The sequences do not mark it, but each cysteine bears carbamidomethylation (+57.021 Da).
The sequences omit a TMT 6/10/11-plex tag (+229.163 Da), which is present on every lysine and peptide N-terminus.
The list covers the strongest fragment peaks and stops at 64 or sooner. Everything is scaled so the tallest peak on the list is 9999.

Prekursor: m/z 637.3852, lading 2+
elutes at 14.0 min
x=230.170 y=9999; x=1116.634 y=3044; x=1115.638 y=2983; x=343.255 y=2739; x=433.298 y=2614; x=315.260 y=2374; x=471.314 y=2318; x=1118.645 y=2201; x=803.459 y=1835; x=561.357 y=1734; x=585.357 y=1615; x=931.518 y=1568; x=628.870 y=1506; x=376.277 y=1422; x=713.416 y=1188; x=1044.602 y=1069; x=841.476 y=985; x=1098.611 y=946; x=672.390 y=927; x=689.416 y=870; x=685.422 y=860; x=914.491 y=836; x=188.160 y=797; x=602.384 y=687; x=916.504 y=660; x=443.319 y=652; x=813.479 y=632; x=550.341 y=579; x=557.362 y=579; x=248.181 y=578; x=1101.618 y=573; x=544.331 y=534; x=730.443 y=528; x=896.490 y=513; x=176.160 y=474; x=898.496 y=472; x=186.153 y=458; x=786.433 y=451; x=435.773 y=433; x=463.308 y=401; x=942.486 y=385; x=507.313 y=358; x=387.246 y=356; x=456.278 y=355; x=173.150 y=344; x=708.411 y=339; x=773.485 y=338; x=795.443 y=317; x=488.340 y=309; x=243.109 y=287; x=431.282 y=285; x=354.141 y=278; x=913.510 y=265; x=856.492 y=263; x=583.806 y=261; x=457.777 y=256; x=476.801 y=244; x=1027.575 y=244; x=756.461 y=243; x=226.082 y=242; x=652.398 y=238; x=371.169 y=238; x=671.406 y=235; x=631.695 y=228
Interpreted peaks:
- tag ion, 230.170
- internal-QN, 243.109
- a(1), 315.260
- b(1), 343.255
- internal-QNQ, 371.169
- y(1), 376.277
- y(2), 433.298
- a(2), 443.319
- b(2), 471.314
- y(3)-NH3, 544.331
- a(3), 557.362
- y(3), 561.357
- b(3), 585.357
- p-NH3(2+), 628.870
- y(4)-H2O, 671.406
- y(4)-NH3, 672.390
- a(4), 685.422
- y(4), 689.416
- b(4), 713.416
- y(5)-NH3, 786.433
- y(5), 803.459
- a(5), 813.479
- b(5), 841.476
- b(6), 898.496
- y(6)-NH3, 914.491
- y(6), 931.518
Plausible peptides:
- LQNQQGK [99%]
Modified residues: only the fixed ones; Molecular formula: C49[13C]8H98N14[15N]2O16; Share of listed intensity explained: 63%; Bond coverage: 6 of 6; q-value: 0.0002; Species: Rattus norvegicus; Order not shown by the fragments: none

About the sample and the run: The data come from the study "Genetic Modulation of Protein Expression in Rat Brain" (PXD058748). This sample is of Rattus norvegicus origin. Sample details: material: whole brain. Protein cleavage by trypsin. Recorded with HCD fragmentation (instrument: Orbitrap Fusion).